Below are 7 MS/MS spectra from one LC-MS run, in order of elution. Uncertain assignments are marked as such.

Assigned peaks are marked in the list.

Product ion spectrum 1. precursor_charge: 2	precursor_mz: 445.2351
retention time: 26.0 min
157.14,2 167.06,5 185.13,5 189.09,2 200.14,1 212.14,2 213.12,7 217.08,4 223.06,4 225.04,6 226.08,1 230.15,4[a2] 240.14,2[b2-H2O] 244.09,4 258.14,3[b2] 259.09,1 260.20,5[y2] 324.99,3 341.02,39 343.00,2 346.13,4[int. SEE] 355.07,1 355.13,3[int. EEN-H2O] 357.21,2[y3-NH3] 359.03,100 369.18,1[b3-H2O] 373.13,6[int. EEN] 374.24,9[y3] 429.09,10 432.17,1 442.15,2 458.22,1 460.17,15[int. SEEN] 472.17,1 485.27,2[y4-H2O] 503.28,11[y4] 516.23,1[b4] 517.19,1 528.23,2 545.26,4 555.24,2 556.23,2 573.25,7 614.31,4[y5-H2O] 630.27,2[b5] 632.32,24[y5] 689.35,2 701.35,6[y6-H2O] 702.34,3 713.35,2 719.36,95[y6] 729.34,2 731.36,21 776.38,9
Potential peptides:
  [+57.0215]-ISEENIK (75%)

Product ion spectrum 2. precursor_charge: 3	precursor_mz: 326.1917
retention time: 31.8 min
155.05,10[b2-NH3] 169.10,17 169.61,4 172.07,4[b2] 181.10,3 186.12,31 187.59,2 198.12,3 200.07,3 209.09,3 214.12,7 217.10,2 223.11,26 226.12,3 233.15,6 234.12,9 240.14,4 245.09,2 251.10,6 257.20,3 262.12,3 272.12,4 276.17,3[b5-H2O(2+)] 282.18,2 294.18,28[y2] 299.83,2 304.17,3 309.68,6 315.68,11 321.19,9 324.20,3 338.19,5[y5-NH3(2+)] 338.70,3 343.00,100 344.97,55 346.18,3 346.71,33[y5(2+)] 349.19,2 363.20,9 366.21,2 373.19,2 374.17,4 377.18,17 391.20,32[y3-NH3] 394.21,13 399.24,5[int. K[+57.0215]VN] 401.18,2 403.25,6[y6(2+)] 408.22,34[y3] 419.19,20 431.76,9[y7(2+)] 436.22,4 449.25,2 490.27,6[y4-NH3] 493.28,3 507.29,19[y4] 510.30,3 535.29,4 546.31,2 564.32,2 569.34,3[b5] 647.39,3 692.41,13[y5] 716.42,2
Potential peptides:
  NGIK[+57.0215]VNFK (75%)

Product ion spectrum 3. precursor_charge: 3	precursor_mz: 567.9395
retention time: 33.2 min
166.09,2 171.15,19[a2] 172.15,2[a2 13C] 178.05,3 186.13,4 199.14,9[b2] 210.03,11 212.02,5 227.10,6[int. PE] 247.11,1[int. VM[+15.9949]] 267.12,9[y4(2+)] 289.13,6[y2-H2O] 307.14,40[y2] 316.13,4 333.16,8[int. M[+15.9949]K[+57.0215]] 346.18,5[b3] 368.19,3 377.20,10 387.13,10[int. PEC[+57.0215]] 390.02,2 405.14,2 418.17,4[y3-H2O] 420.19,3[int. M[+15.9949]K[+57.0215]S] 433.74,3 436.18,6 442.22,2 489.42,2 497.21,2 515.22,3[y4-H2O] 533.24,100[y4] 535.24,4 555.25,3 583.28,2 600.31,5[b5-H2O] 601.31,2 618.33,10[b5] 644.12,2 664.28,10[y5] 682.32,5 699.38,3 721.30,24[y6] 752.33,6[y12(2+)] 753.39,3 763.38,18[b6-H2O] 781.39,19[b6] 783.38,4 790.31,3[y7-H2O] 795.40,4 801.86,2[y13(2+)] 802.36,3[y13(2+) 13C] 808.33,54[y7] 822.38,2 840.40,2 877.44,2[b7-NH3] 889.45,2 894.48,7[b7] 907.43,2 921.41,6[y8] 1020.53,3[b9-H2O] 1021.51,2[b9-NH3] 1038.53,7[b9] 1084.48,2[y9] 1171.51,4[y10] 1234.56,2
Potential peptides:
  VVM[+15.9949]K[+57.0215]SYLSGMPEC[+57.0215]K (75%)

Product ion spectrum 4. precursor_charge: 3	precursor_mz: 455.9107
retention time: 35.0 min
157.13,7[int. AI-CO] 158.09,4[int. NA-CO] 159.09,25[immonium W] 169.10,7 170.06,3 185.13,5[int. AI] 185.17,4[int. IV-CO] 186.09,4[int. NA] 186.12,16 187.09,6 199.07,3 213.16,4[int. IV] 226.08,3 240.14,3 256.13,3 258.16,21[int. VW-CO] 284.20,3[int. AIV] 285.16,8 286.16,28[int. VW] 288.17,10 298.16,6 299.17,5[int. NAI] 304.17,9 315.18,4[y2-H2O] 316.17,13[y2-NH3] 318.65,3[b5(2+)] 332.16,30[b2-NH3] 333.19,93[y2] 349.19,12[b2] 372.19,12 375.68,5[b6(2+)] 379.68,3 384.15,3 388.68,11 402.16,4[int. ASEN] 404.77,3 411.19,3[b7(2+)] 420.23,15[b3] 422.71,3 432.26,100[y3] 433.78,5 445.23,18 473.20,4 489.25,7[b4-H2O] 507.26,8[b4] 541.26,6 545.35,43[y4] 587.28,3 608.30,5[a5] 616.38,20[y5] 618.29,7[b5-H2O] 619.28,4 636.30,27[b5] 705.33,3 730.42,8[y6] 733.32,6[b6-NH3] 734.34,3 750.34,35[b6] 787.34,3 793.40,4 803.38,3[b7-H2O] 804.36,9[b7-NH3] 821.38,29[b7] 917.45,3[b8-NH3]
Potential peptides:
  [+57.0215]-YKASENAIVWK (35%)
  YK[+57.0215]ASENAIVWK (35%)

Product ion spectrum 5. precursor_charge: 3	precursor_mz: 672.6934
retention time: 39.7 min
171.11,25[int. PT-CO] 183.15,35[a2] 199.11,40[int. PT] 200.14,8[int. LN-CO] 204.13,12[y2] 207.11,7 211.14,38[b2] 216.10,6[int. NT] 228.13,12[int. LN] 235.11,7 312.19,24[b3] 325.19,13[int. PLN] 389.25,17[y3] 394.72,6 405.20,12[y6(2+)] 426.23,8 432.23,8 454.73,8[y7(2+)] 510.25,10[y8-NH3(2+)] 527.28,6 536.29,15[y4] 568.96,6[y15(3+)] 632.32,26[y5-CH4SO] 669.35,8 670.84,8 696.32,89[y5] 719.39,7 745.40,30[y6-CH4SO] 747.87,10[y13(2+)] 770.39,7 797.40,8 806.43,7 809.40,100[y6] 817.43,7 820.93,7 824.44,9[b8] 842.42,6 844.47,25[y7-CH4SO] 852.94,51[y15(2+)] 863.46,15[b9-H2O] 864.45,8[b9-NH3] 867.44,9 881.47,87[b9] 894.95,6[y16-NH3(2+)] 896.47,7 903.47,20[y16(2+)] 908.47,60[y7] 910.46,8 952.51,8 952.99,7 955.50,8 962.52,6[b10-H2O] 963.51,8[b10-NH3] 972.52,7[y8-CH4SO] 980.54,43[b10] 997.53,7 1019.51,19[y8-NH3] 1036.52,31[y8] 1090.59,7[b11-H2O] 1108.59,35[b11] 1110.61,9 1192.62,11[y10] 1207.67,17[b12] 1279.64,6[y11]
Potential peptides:
  IPTPLNTSGVQVIC[+57.0215]M[+15.9949]K[+57.0215]GK (65%)
  IPTPLNTSGVQVIC[+57.0215]M[+15.9949]KGK[+57.0215] (10%)

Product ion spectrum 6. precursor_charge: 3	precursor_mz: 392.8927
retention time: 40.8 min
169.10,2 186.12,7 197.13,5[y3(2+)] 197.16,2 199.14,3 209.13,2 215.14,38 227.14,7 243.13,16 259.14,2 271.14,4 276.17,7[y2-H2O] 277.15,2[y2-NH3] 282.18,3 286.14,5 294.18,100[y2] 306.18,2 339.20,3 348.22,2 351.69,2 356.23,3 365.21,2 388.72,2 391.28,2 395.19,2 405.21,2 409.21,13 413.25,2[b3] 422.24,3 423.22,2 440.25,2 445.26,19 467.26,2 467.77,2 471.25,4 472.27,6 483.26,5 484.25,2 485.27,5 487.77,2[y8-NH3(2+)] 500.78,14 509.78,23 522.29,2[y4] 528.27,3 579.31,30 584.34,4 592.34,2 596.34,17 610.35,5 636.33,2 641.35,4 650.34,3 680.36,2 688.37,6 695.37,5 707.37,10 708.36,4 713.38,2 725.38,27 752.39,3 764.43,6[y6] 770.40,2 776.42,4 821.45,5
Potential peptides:
  K[+57.0215]QVLEEVFK (25%)
  KQVLEE[+57.0215]VFK (20%)
  [+57.0215]-KQVLEEVFK (5%)

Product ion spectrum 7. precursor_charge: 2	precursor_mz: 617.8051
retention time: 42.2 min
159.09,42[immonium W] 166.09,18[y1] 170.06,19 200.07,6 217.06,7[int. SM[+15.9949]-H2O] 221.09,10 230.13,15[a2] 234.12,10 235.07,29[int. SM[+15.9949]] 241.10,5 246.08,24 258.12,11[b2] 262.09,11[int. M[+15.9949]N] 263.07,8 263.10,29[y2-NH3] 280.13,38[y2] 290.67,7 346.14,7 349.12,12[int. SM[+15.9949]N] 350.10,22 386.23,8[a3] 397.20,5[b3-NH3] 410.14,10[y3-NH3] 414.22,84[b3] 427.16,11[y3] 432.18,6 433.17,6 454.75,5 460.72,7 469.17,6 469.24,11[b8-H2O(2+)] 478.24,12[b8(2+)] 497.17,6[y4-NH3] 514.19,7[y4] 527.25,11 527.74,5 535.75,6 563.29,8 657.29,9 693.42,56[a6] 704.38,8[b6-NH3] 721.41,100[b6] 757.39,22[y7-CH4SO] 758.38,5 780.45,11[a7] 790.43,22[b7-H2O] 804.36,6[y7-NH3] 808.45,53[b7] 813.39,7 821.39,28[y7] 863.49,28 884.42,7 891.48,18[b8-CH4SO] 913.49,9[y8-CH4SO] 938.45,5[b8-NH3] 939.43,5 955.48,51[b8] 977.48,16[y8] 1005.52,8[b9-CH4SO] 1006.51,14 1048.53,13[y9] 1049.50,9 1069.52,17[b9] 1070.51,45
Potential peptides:
  WARPPISM[+15.9949]NF (99%)
Backbone bonds with an ion: 7 of 9; Protein match: AP-2 complex subunit mu (Ap2m1, P84092); Residues: 381-390

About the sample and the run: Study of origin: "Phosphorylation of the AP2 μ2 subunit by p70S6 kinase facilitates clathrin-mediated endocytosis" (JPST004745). Biological source: Rattus rattus. Experimental condition: treatment: p70S6 kinase inhibitor. Proteolytic enzyme: trypsin. Fragment spectra were generated by HCD and measured on LTQ Orbitrap Elite.